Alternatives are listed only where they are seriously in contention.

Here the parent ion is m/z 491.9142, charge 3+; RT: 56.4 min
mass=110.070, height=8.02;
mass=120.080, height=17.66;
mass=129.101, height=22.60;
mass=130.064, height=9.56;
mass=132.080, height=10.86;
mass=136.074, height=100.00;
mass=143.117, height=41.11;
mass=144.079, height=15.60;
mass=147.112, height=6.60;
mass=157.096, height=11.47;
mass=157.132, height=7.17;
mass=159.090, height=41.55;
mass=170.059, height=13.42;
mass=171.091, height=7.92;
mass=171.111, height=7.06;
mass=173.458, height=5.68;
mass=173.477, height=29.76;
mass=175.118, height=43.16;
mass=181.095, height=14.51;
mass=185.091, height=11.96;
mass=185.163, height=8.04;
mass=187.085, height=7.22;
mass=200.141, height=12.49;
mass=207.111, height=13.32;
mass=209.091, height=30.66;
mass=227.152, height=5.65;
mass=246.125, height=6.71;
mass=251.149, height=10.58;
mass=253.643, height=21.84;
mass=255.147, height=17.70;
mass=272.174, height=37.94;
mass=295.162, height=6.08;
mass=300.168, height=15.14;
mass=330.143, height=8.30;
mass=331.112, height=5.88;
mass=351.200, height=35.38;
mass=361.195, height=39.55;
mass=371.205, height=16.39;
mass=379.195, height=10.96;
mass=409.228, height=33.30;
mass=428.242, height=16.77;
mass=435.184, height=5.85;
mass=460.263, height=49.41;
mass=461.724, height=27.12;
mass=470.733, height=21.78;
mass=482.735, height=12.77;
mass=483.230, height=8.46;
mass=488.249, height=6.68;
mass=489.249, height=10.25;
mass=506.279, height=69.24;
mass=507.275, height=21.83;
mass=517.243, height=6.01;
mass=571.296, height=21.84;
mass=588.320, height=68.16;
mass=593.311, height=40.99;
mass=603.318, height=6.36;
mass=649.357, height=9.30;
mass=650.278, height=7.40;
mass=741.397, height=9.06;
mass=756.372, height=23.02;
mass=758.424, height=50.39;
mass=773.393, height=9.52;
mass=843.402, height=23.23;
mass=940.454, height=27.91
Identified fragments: [(175.118, "y1 +R"), (409.228, "y3 +PH"), (506.279, "y4 +P"), (253.643, "y4++"), (593.311, "y5 +S"), (756.372, "y6 +Y"), (843.402, "y7 +S"), (940.454, "y8 +P"), (470.733, "y8++"), (300.168, "b2 +WL"), (371.205, "b3 +A"), (489.249, "y4-NH3"), (461.724, "y8-H2O++"), (272.174, "a2"), (157.096, "internal-PS-CO"), (185.091, "internal-PS"), (435.184, "internal-PSYS"), (110.070, "imm. H"), (136.074, "imm. Y"), (159.090, "imm. W")]
Likeliest peptide: WLAYPSYSPPHR
Certainty: confident, 99%
Mods: none; Elemental formula: C71H96N18O17; Calculated mass: 1472.7201 Da; Precursor error: +0.5 ppm; Bonds covered: 9 of 11; Measured neutral mass: 1472.721 Da; Stretches of unproven order: W1-L2, P10-H11

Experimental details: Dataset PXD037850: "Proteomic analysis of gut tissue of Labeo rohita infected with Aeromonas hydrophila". The sample is from Labeo rohita. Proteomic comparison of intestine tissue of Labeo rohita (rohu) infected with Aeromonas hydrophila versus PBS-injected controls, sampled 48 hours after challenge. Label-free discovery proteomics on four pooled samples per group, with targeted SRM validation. Peptides were produced with trypsin as the protease. Acquired on Orbitrap Fusion with HCD.